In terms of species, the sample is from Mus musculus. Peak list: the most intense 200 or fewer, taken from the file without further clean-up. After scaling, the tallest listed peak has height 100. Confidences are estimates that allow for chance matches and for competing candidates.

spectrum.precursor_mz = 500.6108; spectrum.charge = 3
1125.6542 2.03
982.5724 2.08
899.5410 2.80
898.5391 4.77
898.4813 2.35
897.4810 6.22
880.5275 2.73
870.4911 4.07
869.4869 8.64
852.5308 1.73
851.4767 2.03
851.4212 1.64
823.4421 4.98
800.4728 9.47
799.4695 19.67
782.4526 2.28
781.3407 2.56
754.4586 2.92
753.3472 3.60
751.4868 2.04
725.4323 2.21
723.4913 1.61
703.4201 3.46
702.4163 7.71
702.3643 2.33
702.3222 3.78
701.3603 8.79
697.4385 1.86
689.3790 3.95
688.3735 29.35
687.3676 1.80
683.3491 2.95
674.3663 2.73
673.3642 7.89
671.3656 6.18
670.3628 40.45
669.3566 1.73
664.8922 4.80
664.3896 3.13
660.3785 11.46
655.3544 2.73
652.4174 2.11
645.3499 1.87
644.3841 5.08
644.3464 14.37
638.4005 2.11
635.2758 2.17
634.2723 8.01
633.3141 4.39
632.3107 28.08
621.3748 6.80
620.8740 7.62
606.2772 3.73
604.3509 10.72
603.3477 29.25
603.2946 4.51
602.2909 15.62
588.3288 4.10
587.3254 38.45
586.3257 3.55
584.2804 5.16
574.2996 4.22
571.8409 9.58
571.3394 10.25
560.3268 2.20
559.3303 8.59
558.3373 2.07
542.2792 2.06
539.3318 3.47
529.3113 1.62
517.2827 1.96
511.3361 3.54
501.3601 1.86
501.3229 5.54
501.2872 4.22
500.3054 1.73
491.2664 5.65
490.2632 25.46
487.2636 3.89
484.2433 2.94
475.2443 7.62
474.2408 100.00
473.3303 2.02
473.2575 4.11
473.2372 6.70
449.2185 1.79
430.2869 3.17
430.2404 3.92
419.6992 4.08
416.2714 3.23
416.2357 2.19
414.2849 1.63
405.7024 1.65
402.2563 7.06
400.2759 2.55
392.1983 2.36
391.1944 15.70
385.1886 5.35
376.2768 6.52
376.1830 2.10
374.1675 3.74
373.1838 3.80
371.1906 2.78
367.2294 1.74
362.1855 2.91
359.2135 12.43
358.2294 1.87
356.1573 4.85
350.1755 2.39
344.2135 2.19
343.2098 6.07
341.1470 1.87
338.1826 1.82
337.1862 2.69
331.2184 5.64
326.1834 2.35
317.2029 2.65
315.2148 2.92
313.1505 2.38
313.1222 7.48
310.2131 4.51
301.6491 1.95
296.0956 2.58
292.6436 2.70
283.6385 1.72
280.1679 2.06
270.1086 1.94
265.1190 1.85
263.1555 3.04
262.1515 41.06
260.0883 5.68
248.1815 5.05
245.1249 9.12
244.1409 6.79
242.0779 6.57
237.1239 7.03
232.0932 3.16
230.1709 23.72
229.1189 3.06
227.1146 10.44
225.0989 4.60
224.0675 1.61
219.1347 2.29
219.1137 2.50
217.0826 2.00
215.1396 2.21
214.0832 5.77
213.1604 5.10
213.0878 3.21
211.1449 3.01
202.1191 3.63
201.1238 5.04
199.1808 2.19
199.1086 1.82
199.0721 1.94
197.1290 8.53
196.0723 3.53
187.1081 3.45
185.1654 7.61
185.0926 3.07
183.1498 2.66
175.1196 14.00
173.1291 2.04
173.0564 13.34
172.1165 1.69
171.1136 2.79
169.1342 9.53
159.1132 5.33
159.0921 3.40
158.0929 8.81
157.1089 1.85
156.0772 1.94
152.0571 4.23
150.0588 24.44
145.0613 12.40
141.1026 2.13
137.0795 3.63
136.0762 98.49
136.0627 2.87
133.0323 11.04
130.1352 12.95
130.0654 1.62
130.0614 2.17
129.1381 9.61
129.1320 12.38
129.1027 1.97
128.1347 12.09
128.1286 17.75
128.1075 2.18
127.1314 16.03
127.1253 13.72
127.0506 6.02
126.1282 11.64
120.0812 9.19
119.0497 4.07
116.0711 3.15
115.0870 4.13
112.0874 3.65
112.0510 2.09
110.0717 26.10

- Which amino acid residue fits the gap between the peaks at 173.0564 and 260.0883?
  The gap comes to 87.0319. The residue that fits is serine (S), residue mass 87.0320.

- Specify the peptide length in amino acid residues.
  It has 14 residues.

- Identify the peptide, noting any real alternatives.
  N[+0.9840]GSVSRVPVLVESR 0.99

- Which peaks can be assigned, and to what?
  y2 262.1515, y5 603.3477, y4 490.2632, y7 799.4695, y3 391.1944, b6 602.2909, y1 175.1196, b2 173.0564, a2 145.0613, y5 13C 604.3509, y10²⁺ 571.3394, y10²⁺ 13C 571.8409, y7 13C 800.4728, y2-NH3 245.1249, y1-NH3 158.0929, b7 701.3603, a9 869.4869, a7 673.3642, y6 702.4163, y11²⁺ 620.8740, y4-NH3²⁺ 237.1239, y11²⁺ 13C 621.3748, y2-H2O 244.1409, y4-NH3 473.2372, b3-H2O 242.0779, b9 897.4810, int VSR 343.2098, b3 260.0883, y4 13C 491.2664, b6-H2O 584.2804, y12²⁺ 13C 664.8922, y8 898.5391, b6 13C 603.2946, int PVL 310.2131, a6 574.2996, a9 13C 870.4911, int SVSR 430.2404, y3-H2O 373.1838, y3-NH3 374.1675, immonium R-NH3 112.0874, y5-NH3 586.3257, y6 13C 703.4201, a3 232.0932, y12²⁺ 664.3896, y2 13C 263.1555, b7-H2O 683.3491, y8 13C 899.5410, a7 13C 674.3663, y8-H2O 880.5275, b6-H2O²⁺ 292.6436, y3 13C 392.1983, b9 13C 898.4813, b7 13C 702.3643, int VSR 13C 344.2135, b6²⁺ 301.6491, b4-H2O 341.1470, y1-H2O 157.1089

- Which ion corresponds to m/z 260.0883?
  At m/z 260.0883: b3, corresponding to the first 3 residues (NGS), charge 1+.